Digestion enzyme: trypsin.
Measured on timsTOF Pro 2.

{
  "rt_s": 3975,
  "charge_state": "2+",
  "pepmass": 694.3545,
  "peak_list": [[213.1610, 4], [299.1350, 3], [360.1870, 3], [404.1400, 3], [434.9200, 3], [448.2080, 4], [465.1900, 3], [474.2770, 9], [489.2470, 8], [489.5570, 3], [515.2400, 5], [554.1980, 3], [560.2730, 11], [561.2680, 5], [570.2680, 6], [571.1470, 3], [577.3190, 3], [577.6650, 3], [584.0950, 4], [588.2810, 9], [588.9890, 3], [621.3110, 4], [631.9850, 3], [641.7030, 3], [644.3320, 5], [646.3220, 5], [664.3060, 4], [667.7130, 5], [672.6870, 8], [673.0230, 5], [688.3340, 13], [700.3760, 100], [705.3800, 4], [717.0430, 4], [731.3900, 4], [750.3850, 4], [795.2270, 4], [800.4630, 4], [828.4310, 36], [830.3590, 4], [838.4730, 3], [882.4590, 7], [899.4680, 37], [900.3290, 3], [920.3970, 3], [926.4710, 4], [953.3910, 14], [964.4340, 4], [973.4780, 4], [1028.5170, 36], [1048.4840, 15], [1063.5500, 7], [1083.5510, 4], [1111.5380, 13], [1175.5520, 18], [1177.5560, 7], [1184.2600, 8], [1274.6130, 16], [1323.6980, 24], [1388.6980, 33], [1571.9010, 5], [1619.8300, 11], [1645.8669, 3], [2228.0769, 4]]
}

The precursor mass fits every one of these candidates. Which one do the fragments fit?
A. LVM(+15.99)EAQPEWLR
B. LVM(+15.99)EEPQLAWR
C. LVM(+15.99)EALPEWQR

A = LVM(+15.99)EAQPEWLR. Count of matched b and y ions: 12 for A, 7 for B and 9 for C.

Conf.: high, 99%
Marked peaks: 474.2770 y3; 700.3760 y5; 828.4310 y6; 899.4680 y7; 1028.5170 y8; 1175.5520 y9; 588.2810 y9^2; 1274.6130 y10; 213.1610 b2; 489.2470 b4; 560.2730 b5; 688.3340 b6; 882.4590 y7-17